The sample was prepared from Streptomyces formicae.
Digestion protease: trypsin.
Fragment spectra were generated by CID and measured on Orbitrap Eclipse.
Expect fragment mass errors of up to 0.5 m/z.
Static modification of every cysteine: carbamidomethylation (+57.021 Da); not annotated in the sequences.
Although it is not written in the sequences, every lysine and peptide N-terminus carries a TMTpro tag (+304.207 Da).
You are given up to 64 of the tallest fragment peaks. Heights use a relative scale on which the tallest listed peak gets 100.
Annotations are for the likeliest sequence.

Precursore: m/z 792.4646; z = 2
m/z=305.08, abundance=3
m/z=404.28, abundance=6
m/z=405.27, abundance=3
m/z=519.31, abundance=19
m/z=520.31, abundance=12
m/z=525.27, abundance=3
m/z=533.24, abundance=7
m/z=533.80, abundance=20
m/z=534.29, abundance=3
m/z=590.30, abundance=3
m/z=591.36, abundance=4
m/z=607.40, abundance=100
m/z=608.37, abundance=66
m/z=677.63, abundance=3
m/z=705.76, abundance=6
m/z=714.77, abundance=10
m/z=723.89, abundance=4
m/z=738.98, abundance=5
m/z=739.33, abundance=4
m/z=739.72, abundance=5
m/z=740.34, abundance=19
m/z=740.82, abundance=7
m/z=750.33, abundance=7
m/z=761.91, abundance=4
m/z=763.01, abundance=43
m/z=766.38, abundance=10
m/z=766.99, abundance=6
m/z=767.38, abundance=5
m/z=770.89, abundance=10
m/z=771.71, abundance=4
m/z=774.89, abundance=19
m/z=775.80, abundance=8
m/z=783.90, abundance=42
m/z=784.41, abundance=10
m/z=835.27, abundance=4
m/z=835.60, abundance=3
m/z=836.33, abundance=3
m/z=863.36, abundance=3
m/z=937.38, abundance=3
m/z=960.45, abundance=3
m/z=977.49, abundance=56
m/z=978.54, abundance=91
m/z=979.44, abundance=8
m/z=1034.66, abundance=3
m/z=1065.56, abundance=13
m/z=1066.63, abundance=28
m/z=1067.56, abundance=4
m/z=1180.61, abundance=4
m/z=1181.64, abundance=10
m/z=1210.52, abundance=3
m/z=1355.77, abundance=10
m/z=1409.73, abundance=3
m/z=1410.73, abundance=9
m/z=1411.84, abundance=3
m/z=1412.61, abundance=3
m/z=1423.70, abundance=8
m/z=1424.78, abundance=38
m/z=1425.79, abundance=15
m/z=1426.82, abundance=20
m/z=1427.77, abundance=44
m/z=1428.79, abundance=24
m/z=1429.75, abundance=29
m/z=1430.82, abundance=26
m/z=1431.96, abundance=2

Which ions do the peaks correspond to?
m/z 404.28: b1
m/z 519.31: b2
m/z 533.80: y6^2
m/z 590.30: y2-NH3
m/z 607.40: y2
m/z 783.90: prec-H2O^2
m/z 784.41: prec-NH3^2
m/z 835.60: y4
m/z 977.49: b6
m/z 1065.56: y6
m/z 1180.61: y7
m/z 1409.73: b7

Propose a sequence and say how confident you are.
1) VDTEIDKR | high

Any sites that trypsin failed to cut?
Count: 1. Location: after K7.